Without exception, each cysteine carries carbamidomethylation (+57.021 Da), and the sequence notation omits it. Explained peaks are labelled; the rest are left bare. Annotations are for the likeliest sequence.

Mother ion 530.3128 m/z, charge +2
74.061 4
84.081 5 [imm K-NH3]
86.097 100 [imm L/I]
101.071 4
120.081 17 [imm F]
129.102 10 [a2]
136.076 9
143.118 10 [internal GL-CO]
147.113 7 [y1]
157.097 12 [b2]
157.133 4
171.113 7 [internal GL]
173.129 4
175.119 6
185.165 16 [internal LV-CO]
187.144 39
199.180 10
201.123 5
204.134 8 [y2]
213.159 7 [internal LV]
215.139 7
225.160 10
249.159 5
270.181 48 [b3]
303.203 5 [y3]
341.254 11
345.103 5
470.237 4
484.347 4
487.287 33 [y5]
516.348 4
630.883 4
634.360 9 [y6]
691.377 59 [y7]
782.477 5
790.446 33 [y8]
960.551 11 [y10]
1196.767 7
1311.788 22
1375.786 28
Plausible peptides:
1) VGLVGFPSVGK - secure
Molecular formula: C50H82N12O13; Mass error: -1.3 ppm; Cleavages seen: 9 of 10; Source protein: Developmentally-regulated G-protein 3 (DRG3, Q9SVA6); Protein positions: 68-78; Measured neutral mass: 1058.611 Da; Order not shown by the fragments: P7-S8

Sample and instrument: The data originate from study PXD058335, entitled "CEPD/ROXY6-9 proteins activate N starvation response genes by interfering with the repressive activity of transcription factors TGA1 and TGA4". organism=Arabidopsis thaliana. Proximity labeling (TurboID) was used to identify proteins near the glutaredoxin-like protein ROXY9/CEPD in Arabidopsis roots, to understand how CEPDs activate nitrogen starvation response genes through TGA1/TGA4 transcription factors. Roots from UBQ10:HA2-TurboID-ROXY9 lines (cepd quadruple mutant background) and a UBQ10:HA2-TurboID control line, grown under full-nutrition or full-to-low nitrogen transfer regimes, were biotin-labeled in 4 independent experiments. Conditions of this sample: strain: Col-0; material: root; treatment: biotin 150 µM, 1 h; extract: streptavidin pull-down of biotinylated proteins. The digestion used trypsin. Spectrometer: Q Exactive HF. Fragment peaks have been charge-reduced to 1+ wherever their charge could be determined.